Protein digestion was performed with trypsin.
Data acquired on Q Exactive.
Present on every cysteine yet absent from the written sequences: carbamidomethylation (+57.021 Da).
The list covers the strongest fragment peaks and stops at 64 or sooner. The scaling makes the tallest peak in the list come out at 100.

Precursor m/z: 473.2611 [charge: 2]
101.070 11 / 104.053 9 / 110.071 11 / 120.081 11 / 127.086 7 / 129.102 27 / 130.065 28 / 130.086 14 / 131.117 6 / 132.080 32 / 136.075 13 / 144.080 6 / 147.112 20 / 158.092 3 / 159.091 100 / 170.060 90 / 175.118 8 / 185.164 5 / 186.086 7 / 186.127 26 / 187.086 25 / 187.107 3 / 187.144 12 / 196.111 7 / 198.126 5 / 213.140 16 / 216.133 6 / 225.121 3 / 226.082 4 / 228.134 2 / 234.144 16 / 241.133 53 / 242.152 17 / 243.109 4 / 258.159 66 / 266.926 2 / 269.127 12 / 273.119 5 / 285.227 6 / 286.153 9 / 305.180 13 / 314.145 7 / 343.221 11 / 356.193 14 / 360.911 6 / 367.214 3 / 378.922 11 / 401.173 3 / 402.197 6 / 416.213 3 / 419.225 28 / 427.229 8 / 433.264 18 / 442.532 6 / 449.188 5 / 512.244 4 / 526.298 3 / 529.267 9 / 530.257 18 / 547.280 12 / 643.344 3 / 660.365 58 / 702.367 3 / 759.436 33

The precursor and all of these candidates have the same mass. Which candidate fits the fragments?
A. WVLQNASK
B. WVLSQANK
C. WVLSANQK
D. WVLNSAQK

Option A.

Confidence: very strong
Assigned peaks: 101.07 (immonium Q); 129.10 (y1-H2O); 130.09 (y1-NH3); 147.11 (y1); 158.09 (internal NA-CO); 159.09 (immonium W); 186.09 (internal NA); 216.13 (y2-H2O); 234.14 (y2); 243.11 (internal QN); 258.16 (a2); 273.12 (internal NAS); 286.15 (b2); 305.18 (y3); 314.15 (internal QNA); 356.19 (internal LQN); 401.17 (internal QNAS); 402.20 (y4-NH3); 419.23 (y4); 427.23 (internal LQNA); 529.27 (y5-H2O); 530.26 (y5-NH3); 547.28 (y5); 643.34 (y6-NH3); 660.37 (y6); 759.44 (y7)